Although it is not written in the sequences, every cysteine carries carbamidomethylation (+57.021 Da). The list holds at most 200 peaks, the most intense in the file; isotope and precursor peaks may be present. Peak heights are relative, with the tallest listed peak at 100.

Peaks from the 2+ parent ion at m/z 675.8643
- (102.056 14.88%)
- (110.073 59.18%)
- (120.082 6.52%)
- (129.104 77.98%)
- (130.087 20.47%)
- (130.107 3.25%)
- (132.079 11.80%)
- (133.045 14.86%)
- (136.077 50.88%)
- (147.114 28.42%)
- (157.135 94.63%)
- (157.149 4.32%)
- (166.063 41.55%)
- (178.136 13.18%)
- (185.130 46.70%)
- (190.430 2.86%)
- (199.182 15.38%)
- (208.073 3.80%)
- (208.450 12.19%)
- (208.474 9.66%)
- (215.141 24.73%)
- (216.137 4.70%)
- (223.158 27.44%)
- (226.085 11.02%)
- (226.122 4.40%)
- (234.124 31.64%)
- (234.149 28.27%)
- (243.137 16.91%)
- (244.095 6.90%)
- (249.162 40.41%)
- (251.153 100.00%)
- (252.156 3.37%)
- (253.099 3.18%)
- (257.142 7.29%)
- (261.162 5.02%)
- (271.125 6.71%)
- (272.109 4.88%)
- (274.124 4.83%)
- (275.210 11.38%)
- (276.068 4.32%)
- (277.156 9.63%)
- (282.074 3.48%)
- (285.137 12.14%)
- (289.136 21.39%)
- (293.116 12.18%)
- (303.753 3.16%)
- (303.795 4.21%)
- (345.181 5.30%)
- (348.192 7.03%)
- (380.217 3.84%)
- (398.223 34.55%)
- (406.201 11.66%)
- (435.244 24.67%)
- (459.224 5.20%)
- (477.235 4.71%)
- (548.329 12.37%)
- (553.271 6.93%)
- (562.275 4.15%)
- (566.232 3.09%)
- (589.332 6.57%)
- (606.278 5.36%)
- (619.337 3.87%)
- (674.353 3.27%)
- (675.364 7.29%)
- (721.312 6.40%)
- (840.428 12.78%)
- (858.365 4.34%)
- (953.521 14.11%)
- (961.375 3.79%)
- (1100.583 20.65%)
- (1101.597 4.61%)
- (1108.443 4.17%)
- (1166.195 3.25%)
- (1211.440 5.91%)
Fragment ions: y1 +K (147.114), y2 +K (275.210), y3 +C (435.244), y4 +I (548.329), y6 +YE (840.428), y7 +L (953.521), y8 +F (1100.583), y9++ +H (619.337), b2 +LH (251.153), b3 +F (398.223), y1-H2O (129.104), y1-NH3 (130.087), b3-H2O (380.217), a2 (223.158), int. LYE (406.201), int. FLYE (553.271), int. YEIC (566.232), E immonium (102.056), H immonium (110.073), F immonium (120.082), C(cam) immonium (133.045), Y immonium (136.077), y1-H2O isotope (130.107), b2 isotope (252.156), y8 isotope (1101.597)
Leading candidate: LHFLYEICKK
How sure: 99%
Mods: only the fixed ones
Chemical formula: C64H99N15O15S
Calculated monoisotopic mass: 1349.7166 Da
Precursor error: -1.9 ppm
Matched intensity: 49%
Backbone bonds with an ion: 8 of 9
Observed mass: 1349.714 Da
Stretches of unproven order: Y5-E6

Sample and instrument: The sample is from Borreliella burgdorferi. Sample conditions: strain: B31; time: stationary phase; method: Q Exactive.